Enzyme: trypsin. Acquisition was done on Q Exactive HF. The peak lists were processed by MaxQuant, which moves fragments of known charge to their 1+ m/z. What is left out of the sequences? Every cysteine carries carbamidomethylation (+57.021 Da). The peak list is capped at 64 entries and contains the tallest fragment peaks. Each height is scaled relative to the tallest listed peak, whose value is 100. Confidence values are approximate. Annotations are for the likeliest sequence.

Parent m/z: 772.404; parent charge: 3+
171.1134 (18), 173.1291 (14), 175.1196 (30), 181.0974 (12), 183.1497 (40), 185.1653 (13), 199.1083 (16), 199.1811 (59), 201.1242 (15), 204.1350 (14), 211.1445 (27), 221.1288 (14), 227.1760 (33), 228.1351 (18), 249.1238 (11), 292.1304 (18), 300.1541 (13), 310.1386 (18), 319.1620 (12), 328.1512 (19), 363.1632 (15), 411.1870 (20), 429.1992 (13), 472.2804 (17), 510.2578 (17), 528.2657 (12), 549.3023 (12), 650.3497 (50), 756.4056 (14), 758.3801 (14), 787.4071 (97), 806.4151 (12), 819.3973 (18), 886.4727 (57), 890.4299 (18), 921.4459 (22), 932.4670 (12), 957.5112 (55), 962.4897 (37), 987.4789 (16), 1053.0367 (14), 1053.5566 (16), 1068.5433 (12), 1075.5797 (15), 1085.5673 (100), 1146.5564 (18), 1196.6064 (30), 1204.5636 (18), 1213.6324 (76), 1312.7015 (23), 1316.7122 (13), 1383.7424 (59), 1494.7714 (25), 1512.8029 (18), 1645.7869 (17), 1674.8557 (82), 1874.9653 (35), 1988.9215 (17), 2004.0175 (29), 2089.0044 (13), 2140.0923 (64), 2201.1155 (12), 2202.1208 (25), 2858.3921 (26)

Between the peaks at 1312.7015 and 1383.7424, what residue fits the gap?
Measured gap 71.0409 versus residue mass 71.0371: a match to alanine (A).

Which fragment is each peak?
internal-AV	171.1134
internal-TV-CO	173.1291
y(1)+	175.1196
internal-PT-H2O	181.0974
a(2)+	183.1497
internal-PT	199.1083
internal-TV	201.1242
b(2)+	211.1445
internal-VQ	228.1351
internal-YQ	292.1304
internal-PTE-H2O	310.1386
internal-PTE	328.1512
internal-PTET	429.1992
internal-PTETV	528.2657
y(5)+	549.3023
y(6)+	650.3497
y(14)++	756.4056
y(7)+	787.4071
y(8)+	886.4727
b(8)+	932.4670
y(9)+	957.5112
y(19)++	1053.0367
y(10)-NH3+	1068.5433
y(10)+	1085.5673
y(11)-NH3+	1196.6064
y(11)+	1213.6324
y(12)+	1312.7015
y(13)+	1383.7424
y(14)-NH3+	1494.7714
y(15)+	1674.8557
y(17)+	1874.9653
y(18)+	2004.0175
y(20)+	2202.1208

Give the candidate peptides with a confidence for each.
LPTETVYQAVQQAVHTTTATR
Assignment confidence: 99%